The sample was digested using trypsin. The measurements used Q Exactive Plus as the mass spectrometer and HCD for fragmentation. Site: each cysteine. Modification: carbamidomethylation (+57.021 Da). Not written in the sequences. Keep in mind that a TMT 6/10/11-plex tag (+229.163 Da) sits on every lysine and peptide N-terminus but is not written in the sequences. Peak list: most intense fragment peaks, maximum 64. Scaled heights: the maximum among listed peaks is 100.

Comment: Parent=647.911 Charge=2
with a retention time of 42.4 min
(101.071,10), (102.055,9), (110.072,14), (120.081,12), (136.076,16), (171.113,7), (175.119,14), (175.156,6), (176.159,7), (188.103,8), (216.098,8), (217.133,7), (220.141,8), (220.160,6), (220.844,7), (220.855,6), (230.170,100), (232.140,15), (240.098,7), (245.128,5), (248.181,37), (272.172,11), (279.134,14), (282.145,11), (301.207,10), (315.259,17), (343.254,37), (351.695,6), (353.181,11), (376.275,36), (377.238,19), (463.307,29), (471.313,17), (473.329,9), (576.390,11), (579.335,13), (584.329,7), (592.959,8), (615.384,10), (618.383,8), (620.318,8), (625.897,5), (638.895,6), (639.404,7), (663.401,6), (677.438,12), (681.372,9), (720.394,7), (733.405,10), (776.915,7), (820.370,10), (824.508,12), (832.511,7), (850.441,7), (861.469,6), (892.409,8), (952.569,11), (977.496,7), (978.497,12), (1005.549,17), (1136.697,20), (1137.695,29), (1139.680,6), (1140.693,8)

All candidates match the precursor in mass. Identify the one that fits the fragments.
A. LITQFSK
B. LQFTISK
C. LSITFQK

The answer is LQFTISK, option B. Matched b and y fragment ions: 5 for A, 10 for B and 3 for C.

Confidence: firm, 99%
Matched peaks: Q immonium (101.071); F immonium (120.081); intact tag (230.170); a1 (315.259); b1 (343.254); y1 (376.275); y2 (463.307); b2 (471.313); y3 (576.390); b3 (618.383); y4 (677.438); y5 (824.508); b5 (832.511); y6 (952.569)